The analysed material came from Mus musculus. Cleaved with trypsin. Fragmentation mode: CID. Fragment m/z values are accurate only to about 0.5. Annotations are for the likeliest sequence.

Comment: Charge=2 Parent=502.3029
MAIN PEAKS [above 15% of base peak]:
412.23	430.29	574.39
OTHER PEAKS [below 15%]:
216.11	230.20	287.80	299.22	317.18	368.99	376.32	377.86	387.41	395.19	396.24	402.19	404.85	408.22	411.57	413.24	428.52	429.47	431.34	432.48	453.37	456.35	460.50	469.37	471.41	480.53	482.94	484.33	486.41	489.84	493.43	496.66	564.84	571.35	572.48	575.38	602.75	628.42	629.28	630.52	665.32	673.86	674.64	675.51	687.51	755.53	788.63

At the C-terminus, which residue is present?
Residue: lysine (K).

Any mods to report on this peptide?
Yes. What should be reported: a TMT 6/10/11-plex tag on K7.

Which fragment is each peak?
y1: 376.32
y3: 574.39
y4: 687.51
y5: 788.63
b2: 216.11
b4: 430.29
b3-H2O: 299.22
b4-H2O: 412.23
p-H2O²⁺: 493.43
b4+i: 431.34
y3+i: 575.38

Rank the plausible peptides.
NTTIPTK[TMT6plex], 0.90